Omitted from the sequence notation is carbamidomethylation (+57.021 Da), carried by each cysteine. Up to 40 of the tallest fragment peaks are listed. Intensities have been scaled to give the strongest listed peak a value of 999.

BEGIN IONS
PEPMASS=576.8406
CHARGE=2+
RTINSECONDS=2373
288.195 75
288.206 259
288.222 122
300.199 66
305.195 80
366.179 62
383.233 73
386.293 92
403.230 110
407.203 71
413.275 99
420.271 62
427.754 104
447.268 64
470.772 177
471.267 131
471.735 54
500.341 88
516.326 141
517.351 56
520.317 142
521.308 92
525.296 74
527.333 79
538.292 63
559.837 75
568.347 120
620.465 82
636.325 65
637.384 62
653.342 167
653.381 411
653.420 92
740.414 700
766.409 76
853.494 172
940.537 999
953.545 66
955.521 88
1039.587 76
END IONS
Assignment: LVSLSHLDLR, almost certain
Calculated monoisotopic mass: 1151.6663 Da | Intensity explained: 59% | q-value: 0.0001
What each peak is:
940.537	y8
740.414	y6
653.381	y5
288.206	y2
470.772	y8(2+)
853.494	y7
516.326	y4
403.230	y3
413.275	b4
1039.587	y9
300.199	b3
366.179	internal-HLD
637.384	b6

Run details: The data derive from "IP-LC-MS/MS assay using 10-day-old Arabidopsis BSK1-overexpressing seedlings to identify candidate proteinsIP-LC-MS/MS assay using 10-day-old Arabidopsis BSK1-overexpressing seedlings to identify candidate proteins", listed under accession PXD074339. Organism: Arabidopsis thaliana. Recorded for this sample: material: seedlings; time: 10 days; extract: anti-GFP immunoprecipitation. Digestion of the proteins employed trypsin. The instrument in this experiment was timsTOF Pro; ions were fragmented by CID.